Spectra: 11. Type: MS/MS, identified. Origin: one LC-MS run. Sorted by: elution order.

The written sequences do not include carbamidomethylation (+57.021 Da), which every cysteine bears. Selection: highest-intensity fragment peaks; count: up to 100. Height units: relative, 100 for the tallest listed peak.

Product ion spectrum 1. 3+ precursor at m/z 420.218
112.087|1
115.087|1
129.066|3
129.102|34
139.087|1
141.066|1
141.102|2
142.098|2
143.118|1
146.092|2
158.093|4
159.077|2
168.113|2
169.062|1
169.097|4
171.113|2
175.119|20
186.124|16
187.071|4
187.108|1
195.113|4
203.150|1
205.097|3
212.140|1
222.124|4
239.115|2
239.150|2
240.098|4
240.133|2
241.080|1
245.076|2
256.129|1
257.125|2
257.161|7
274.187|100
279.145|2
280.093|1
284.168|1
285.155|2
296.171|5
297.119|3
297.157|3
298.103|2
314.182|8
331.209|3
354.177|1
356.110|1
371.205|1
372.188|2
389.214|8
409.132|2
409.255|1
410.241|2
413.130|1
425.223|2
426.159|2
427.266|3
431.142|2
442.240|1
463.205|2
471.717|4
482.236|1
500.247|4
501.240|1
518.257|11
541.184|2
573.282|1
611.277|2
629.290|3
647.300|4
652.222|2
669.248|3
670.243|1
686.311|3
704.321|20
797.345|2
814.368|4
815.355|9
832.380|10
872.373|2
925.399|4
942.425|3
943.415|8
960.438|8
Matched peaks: 112.087 immonium R-NH3, 141.102 b3-H2O 2+, 143.118 a2, 158.093 y1-NH3, 159.077 int. GE-CO, 169.062 int. GE-H2O, 171.113 b2, 175.119 y1, 186.124 int. GK, 187.071 int. GE, 195.113 y3 2+, 245.076 int. ED, 257.125 int. QQ, 257.161 y2-NH3, 274.187 y2, 314.182 int. GKQ, 371.205 y3-H2O, 372.188 y3-NH3, 389.214 y3, 409.255 b4-H2O, 410.241 b4-NH3, 427.266 b4, 431.142 int. GEED, 442.240 int. GKQQ, 471.717 y8-H2O 2+, 500.247 y4-H2O, 518.257 y4, 573.282 y10 2+, 629.290 y5-H2O, 647.300 y5, 686.311 y6-H2O, 704.321 y6, 814.368 y7-H2O, 815.355 y7-NH3, 832.380 y7, 942.425 y8-H2O, 943.415 y8-NH3, 960.438 y8
Call: LGKQQGEEDVR
Match probability: 99%
Alternative assignments: none

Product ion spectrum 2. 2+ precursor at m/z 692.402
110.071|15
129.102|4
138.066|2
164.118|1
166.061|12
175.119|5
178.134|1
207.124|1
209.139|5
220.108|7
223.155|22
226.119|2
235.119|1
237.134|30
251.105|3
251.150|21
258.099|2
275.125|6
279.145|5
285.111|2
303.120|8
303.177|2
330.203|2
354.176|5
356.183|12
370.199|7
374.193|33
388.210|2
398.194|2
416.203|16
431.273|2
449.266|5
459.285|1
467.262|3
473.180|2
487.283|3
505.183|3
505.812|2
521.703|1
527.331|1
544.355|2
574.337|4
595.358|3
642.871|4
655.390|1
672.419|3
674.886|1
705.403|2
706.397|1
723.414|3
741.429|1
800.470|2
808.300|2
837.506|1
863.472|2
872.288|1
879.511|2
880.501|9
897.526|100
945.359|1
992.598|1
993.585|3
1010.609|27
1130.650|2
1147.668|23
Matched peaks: 110.071 immonium H, 175.119 y1, 209.139 a2, 223.155 int. HL-CO, 226.119 int. PQ, 237.134 b2, 251.150 int. HL, 275.125 int. HH, 303.177 y2, 354.176 int. PQQ, 356.183 b3-H2O, 374.193 b3, 388.210 int. HHL, 431.273 y3, 449.266 y7 2+, 459.285 a4, 467.262 int. LPQQ, 487.283 b4, 505.812 y8 2+, 527.331 y4-NH3, 544.355 y4, 574.337 y9 2+, 595.358 int. PQQLK, 642.871 y10 2+, 655.390 y5-NH3, 672.419 y5, 723.414 int. PQQLKQ, 800.470 y6, 880.501 y7-NH3, 897.526 y7, 993.585 y8-NH3, 1010.609 y8, 1130.650 y9-NH3, 1147.668 y9
Call: VHHLPQQLKQR
Match probability: 99%
Alternative assignments: none

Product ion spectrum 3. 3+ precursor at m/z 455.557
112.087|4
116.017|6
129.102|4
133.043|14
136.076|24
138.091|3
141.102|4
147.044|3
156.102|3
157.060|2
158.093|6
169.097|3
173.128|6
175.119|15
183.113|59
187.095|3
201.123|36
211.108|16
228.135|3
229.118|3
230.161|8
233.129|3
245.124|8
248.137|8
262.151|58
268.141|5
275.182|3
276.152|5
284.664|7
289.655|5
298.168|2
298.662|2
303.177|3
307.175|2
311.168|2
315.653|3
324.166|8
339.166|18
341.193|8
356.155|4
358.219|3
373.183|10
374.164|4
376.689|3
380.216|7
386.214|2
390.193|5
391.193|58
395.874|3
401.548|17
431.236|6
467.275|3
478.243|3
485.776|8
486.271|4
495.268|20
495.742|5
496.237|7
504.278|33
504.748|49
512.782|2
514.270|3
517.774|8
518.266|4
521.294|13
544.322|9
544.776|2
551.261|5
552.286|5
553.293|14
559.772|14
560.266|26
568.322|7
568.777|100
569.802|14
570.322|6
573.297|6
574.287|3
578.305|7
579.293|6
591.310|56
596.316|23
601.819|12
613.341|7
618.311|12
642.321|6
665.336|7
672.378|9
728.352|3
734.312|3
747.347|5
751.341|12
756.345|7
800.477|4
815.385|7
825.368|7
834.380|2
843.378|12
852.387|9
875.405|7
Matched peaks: 112.087 immonium R-NH3, 133.043 immonium C(cam), 158.093 y1-NH3, 175.119 y1, 187.095 y3-H2O 2+, 201.123 a2, 211.108 b2-H2O, 228.135 int. VQ, 229.118 b2, 245.124 y2-NH3, 248.137 b4-H2O 2+, 262.151 y2, 298.662 b5-H2O 2+, 339.166 b3-H2O, 373.183 y3-H2O, 374.164 y3-NH3, 386.214 int. QRT, 391.193 y3, 486.271 y4-H2O, 495.268 b4-H2O, 495.742 y8-H2O 2+, 496.237 y8-NH3 2+, 504.278 y4, 504.748 y8 2+, 559.772 y9-H2O 2+, 560.266 y9-NH3 2+, 568.777 y9 2+, 573.297 y5-H2O, 574.287 y5-NH3, 591.310 y5, 596.316 b5-H2O, 618.311 y10 2+, 734.312 y6-NH3, 751.341 y6, 756.345 b6-H2O, 834.380 y7-H2O, 843.378 b7-H2O, 852.387 y7
Call: EVQRTCSLESR
Match probability: 99%
Alternative assignments: none

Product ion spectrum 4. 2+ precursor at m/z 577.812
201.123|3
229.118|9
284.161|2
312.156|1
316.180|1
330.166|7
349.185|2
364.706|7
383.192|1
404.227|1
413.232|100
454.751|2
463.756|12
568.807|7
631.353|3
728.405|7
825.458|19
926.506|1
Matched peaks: 201.123 a2, 229.118 b2, 312.156 b3-H2O, 316.180 y6 2+, 330.166 b3, 364.706 y7 2+, 404.227 y8-H2O 2+, 413.232 y8 2+, 454.751 y9-H2O 2+, 463.756 y9 2+, 568.807 prec-H2O 2+, 631.353 y6, 728.405 y7, 825.458 y8, 926.506 y9
Call: DLTPPPSSRGK
Match probability: 90%
Alternative assignments: none

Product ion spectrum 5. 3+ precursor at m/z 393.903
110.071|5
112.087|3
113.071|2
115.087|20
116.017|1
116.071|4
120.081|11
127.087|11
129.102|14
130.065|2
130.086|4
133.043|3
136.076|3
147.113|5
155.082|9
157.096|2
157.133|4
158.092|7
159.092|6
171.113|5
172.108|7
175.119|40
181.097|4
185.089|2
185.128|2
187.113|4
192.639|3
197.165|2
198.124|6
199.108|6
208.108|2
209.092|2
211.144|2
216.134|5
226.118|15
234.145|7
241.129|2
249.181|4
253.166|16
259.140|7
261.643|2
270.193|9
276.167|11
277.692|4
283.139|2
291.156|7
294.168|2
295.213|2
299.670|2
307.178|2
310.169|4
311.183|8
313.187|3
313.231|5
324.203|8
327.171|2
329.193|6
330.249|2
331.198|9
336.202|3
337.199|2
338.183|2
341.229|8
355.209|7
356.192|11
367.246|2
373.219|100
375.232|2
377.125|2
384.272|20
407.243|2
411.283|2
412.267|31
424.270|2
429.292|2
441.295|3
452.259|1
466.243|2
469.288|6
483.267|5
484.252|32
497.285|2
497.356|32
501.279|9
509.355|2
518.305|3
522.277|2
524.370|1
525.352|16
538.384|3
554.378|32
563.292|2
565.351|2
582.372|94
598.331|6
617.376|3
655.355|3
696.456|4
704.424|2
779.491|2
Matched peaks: 112.087 immonium R-NH3, 127.087 b2-NH3 2+, 155.082 int. GP, 157.133 int. AL-CO, 158.092 y1-NH3, 171.113 int. LG, 175.119 y1, 181.097 int. PT-H2O, 185.128 int. AL, 187.113 y3 2+, 198.124 b4-NH3 2+, 199.108 int. PT, 226.118 int. PQ, 253.166 b2-NH3, 259.140 y2-NH3, 270.193 b2, 276.167 y2, 283.139 int. GPQ, 291.156 y5-NH3 2+, 299.670 y5 2+, 313.187 int. AALG, 313.231 a3, 324.203 b3-NH3, 341.229 b3, 355.209 y3-H2O, 356.192 y3-NH3, 373.219 y3, 384.272 a4, 412.267 b4, 483.267 y4-H2O, 484.252 y4-NH3, 497.356 a5, 501.279 y4, 525.352 b5, 554.378 a6, 565.351 b6-NH3, 582.372 b6, 598.331 y5, 655.355 y6
Call: LRAALGPQPTR
Match probability: 99%
Alternative assignments: none

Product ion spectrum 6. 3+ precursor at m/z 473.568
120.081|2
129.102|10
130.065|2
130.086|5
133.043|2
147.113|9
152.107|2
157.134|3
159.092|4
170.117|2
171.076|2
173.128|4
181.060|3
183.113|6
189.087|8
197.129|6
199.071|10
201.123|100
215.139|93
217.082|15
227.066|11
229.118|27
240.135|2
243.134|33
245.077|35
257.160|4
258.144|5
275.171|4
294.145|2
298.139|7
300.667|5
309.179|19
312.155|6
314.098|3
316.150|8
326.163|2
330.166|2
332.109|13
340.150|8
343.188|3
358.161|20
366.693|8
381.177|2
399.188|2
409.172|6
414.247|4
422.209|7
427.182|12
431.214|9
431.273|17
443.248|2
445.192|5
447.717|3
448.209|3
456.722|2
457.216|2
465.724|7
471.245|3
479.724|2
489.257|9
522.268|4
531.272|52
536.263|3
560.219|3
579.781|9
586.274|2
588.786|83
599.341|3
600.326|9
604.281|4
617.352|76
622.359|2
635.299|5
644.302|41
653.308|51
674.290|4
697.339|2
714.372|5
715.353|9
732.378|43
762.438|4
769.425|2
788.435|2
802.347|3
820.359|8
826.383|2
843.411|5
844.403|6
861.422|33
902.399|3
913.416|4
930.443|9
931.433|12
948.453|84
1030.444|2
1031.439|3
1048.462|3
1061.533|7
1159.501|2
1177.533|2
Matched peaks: 129.102 y1-H2O, 130.086 y1-NH3, 147.113 y1, 159.092 immonium W, 173.128 int. LS-CO, 183.113 int. LS-H2O, 189.087 int. SE-CO, 199.071 int. SE-H2O, 201.123 int. LS, 215.139 a2, 217.082 int. SE, 227.066 int. ED-H2O, 229.118 int. DL, 243.134 b2, 245.077 int. ED, 257.160 y2-H2O, 258.144 y2-NH3, 275.171 y2, 298.139 int. DLS-H2O, 300.667 y4-NH3 2+, 309.179 y4 2+, 314.098 int. SED-H2O, 316.150 int. DLS, 330.166 a3, 332.109 int. SED, 340.150 b3-H2O, 343.188 int. WR, 358.161 b3, 366.693 y5 2+, 414.247 y3-NH3, 422.209 y6-H2O 2+, 431.214 y6 2+, 431.273 y3, 443.248 a4, 445.192 int. EDLS, 465.724 y7-H2O 2+, 471.245 b4, 522.268 y8-H2O 2+, 531.272 y8 2+, 579.781 y9-H2O 2+, 586.274 int. DWRQ, 588.786 y9 2+, 599.341 y4-H2O, 600.326 y4-NH3, 617.352 y4, 644.302 y10-H2O 2+, 653.308 y10 2+, 714.372 y5-H2O, 715.353 y5-NH3, 732.378 y5, 802.347 b7, 843.411 y6-H2O, 861.422 y6, 930.443 y7-H2O, 931.433 y7-NH3, 948.453 y7, 1061.533 y8
Call: LEDLSEDWRQK
Match probability: 99%
Alternative assignments: none

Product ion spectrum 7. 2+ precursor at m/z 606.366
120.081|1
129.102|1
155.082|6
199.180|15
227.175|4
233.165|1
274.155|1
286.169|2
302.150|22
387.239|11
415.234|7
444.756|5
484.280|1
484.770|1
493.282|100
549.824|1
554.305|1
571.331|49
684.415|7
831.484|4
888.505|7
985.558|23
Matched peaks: 120.081 immonium F, 155.082 int. PG, 199.180 a2, 227.175 b2, 286.169 y5 2+, 302.150 int. PGF, 415.234 int. IPGF, 444.756 y8 2+, 484.770 y9-NH3 2+, 493.282 y9 2+, 549.824 y10 2+, 554.305 y5-NH3, 571.331 y5, 684.415 y6, 831.484 y7, 888.505 y8, 985.558 y9
Call: LIPGFIPNKGR
Match probability: 99%
Alternative assignments: none

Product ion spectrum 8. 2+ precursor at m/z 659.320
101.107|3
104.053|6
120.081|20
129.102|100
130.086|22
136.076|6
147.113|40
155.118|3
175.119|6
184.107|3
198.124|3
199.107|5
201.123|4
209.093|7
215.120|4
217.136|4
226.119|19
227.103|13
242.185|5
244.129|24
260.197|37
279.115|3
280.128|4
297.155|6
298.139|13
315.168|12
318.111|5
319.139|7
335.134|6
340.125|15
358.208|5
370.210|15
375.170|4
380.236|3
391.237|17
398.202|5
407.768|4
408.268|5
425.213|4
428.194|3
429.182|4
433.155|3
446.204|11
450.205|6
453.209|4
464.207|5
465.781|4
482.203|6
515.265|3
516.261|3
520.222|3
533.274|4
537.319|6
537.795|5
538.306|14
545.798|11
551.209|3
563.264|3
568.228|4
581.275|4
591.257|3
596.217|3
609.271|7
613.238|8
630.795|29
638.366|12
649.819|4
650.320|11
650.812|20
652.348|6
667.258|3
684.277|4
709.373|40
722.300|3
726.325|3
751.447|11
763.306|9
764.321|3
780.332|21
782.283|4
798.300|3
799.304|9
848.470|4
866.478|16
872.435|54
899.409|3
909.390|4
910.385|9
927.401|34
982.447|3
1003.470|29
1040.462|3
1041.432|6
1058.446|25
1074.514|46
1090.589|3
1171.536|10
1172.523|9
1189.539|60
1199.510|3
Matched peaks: 101.107 a1, 104.053 immonium M, 120.081 immonium F, 129.102 y1-H2O, 130.086 y1-NH3, 136.076 immonium Y, 147.113 y1, 226.119 b2-H2O, 227.103 b2-NH3, 242.185 y2-H2O, 244.129 b2, 260.197 y2, 279.115 int. FM, 297.155 b3-H2O, 298.139 b3-NH3, 315.168 b3, 318.111 int. DAM, 319.139 int. GNF, 335.134 int. YGN, 391.237 y3, 428.194 b4-H2O, 429.182 b4-NH3, 446.204 b4, 464.207 b8 2+, 482.203 int. YGNF, 538.306 y4, 581.275 a5, 591.257 b5-H2O, 609.271 b5, 650.320 prec-H2O 2+, 650.812 prec-NH3 2+, 652.348 y5, 709.373 y6, 763.306 b7-NH3, 780.332 b7, 872.435 y7, 899.409 a8, 909.390 b8-H2O, 910.385 b8-NH3, 927.401 b8, 1003.470 y8, 1041.432 b9-NH3, 1058.446 b9, 1074.514 y9, 1171.536 b10, 1172.523 y10-NH3, 1189.539 y10
Call: KDAMYGNFMLK
Match probability: 99%
Alternative assignments: none

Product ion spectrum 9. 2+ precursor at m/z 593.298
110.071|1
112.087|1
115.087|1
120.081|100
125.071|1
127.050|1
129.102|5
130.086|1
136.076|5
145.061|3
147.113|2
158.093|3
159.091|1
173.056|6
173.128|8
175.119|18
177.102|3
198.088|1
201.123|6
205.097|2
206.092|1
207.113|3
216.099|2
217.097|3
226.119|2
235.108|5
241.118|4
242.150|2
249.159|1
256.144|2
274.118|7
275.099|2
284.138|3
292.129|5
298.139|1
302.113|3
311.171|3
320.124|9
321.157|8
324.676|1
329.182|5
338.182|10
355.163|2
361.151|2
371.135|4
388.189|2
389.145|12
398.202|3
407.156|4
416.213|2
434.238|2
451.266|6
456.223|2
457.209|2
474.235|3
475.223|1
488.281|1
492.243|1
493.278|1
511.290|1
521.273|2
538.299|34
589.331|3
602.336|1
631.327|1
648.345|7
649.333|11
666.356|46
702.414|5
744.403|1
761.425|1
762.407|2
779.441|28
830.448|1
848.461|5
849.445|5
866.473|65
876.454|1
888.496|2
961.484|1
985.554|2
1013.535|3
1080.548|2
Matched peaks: 112.087 immonium R-NH3, 120.081 immonium F, 136.076 immonium Y, 145.061 a2, 158.093 y1-NH3, 173.056 b2, 173.128 int. SL-CO, 175.119 y1, 177.102 int. GF-CO, 198.088 int. QS-H2O, 201.123 int. SL, 205.097 int. GF, 207.113 int. FS-CO, 216.099 int. QS, 217.097 int. FS-H2O, 235.108 int. FS, 242.150 int. LQ, 292.129 a3, 302.113 b3-H2O, 311.171 int. SLQ-H2O, 320.124 b3, 321.157 y2-NH3, 324.676 y5-H2O 2+, 329.182 int. SLQ, 338.182 y2, 389.145 b4-H2O, 407.156 b4, 416.213 int. SLQS, 434.238 y3-NH3, 451.266 y3, 492.243 int. QSLY, 521.273 y4-NH3, 538.299 y4, 648.345 y5-H2O, 649.333 y5-NH3, 666.356 y5, 761.425 y6-H2O, 762.407 y6-NH3, 779.441 y6, 848.461 y7-H2O, 849.445 y7-NH3, 866.473 y7, 1013.535 y8
Call: DGFSLQSLYR
Match probability: 99%
Alternative assignments: none

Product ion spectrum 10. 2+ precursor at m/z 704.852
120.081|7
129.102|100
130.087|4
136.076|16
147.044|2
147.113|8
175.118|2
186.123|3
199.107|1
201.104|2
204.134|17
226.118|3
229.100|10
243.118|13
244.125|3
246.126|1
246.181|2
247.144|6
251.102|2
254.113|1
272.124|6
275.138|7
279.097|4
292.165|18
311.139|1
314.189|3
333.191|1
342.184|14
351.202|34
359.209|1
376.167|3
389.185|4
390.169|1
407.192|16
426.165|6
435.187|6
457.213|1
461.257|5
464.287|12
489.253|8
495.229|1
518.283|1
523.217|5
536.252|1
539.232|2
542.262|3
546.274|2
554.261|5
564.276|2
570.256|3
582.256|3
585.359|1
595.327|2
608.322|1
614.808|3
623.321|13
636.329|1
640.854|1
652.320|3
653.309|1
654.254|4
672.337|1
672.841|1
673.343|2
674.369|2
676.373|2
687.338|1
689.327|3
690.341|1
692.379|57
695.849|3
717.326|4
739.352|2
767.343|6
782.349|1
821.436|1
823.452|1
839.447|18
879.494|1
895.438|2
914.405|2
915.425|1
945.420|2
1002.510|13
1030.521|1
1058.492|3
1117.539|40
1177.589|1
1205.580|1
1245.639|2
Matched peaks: 120.081 immonium F, 129.102 y1-H2O, 130.087 y1-NH3, 136.076 immonium Y, 147.113 y1, 186.123 y2-H2O, 201.104 int. PM-CO, 204.134 y2, 229.100 int. PM, 251.102 int. DY-CO, 275.138 b2-NH3, 279.097 int. DY, 292.165 b2, 311.139 int. YF, 333.191 y3-H2O, 342.184 int. PMI, 351.202 y3, 376.167 int. FPM, 389.185 b3-H2O, 390.169 b3-NH3, 407.192 b3, 426.165 int. DYF, 464.287 y4, 489.253 int. FPMI, 523.217 int. DYFP, 539.232 int. YFPM, 542.262 a4, 546.274 int. PMIFG, 554.261 int. KDYF, 570.256 b4, 595.327 y5, 614.808 y10-NH3 2+, 623.321 y10 2+, 689.327 a5, 692.379 y6, 695.849 prec-H2O 2+, 717.326 b5, 839.447 y7, 945.420 b7, 1002.510 y8, 1058.492 b8, 1117.539 y9, 1205.580 b9, 1245.639 y10
Call: YKDYFPMIFGK
Match probability: 99%
Alternative assignments: none

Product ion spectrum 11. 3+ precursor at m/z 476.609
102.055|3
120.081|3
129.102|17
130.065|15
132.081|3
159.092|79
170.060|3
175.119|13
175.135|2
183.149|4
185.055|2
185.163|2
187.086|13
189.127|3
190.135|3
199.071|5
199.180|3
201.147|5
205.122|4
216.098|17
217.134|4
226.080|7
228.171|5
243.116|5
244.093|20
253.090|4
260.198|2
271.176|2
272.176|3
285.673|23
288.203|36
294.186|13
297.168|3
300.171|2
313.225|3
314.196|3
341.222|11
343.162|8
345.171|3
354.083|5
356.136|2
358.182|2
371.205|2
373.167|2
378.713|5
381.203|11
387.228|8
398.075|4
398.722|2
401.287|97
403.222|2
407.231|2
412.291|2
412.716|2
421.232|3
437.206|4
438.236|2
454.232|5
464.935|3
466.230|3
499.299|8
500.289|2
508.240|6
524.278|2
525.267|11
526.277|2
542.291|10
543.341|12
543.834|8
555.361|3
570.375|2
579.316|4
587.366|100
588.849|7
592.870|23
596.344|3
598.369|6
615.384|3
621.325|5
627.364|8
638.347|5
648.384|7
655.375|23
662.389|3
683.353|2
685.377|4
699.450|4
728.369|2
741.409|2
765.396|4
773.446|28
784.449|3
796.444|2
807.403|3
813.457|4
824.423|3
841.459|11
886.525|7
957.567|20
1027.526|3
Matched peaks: 102.055 immonium E, 159.092 immonium W, 175.119 y1, 201.147 y3 2+, 216.098 a2, 226.080 b2-H2O, 228.171 int. VK, 244.093 b2, 271.176 y2-NH3, 272.176 int. IW-CO, 285.673 y4-NH3 2+, 288.203 y2, 294.186 y4 2+, 300.171 int. IW, 313.225 int. KAI, 343.162 b3, 345.171 int. WW-CO, 371.205 int. AIW, 373.167 int. WW, 378.713 y5-NH3 2+, 387.228 y5 2+, 401.287 y3, 412.291 int. VKAI, 412.716 b7-NH3 2+, 421.232 b7 2+, 454.232 b4-NH3, 499.299 int. KAIW, 524.278 b5-H2O, 525.267 b5-NH3, 542.291 b5, 543.341 y8 2+, 587.366 y4, 592.870 y9 2+, 627.364 b10 2+, 638.347 b6-NH3, 648.384 y10-H2O 2+, 655.375 b6, 773.446 y5, 813.457 a7, 824.423 b7-NH3, 841.459 b7, 886.525 y6, 957.567 y7, 1027.526 b8
Call: NEVKAIWWIIR
Match probability: 99%
Alternative assignments: none

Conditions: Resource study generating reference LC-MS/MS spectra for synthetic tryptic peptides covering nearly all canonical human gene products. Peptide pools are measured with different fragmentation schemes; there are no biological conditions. Recorded for this sample: run type: standard. How were the ions fragmented? By HCD. The peptides are synthetic standards.